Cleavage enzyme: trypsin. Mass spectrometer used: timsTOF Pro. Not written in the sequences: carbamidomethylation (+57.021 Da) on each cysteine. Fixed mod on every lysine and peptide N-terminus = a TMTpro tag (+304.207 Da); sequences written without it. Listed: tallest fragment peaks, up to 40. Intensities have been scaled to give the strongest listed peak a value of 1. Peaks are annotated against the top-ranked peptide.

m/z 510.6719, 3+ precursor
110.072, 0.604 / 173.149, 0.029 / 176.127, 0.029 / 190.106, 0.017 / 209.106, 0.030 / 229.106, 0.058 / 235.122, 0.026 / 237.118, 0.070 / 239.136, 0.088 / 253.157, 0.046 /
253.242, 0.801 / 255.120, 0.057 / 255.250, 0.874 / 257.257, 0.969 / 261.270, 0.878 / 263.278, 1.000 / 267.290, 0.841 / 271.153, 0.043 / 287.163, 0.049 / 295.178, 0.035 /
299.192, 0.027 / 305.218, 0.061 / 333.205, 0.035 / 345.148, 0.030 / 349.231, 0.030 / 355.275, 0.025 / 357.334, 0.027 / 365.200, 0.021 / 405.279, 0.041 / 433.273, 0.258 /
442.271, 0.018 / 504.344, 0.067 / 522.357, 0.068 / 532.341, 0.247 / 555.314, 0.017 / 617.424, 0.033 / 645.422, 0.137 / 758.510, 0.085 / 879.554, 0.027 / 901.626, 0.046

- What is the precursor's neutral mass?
  Using (m/z − 1.00728) × 3, the mass is 1528.994 Da.

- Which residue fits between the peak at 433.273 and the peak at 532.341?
  Gap of 99.068 observed, consistent with residue mass 99.068 for valine (V).

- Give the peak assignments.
  110.072 -> immonium H; 405.279 -> a1; 433.273 -> b1; 504.344 -> a2; 522.357 -> y2; 532.341 -> b2; 645.422 -> b3; 758.510 -> b4

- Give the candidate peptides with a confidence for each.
  QVILLHAK
Certainty: secure, 99%

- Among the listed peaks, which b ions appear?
  b1, b2, b3 and b4.

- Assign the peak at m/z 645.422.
  m/z 645.422 = b3; the first 3 residues (QVI), charge 1+.